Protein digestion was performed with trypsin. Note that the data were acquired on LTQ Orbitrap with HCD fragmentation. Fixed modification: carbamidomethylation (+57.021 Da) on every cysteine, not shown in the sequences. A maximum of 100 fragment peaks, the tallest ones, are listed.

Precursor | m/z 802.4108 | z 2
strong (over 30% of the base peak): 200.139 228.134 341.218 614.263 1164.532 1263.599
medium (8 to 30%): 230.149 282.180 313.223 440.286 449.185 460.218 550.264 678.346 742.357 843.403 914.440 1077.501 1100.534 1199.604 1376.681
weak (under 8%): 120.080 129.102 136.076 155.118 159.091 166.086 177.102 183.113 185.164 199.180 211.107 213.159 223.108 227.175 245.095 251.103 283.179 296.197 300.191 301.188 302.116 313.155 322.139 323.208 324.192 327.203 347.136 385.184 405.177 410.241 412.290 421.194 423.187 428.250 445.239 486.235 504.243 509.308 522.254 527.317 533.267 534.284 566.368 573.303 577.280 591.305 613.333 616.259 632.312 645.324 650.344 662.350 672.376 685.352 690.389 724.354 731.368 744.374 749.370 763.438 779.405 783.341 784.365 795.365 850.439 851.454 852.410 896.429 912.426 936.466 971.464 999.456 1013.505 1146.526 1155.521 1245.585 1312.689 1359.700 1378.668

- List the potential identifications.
  * NLLVSYSTKPMGFF (0.99)

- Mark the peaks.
  imm(F) 120.08 | imm(Y) 136.08 | y1 166.09 | internal LV-CO 185.16 | internal LL-CO 199.18 | a2 200.14 | b2-NH3 211.11 | internal LV 213.16 | internal SY-CO 223.11 | internal LL 227.18 | b2 228.13 | internal TK 230.15 | internal SY 251.10 | internal LVS-H2O 282.18 | internal LVS 300.19 | y2 313.16 | a3 313.22 | b3-H2O 323.21 | b3-NH3 324.19 | internal TKP 327.20 | b3 341.22 | a4 412.29 | b4 440.29 | b5-H2O 509.31 | b5 527.32 | y11²⁺ 632.31 | b6-H2O 672.38 | b6 690.39 | y8-H2O 896.43 | y8 914.44 | y9 1077.50 | y10-H2O 1146.53 | y10 1164.53 | y11-H2O 1245.59 | y11 1263.60 | y12 1376.68

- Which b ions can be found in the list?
  b2, b3, b4, b5 and b6.

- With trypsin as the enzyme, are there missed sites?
  None.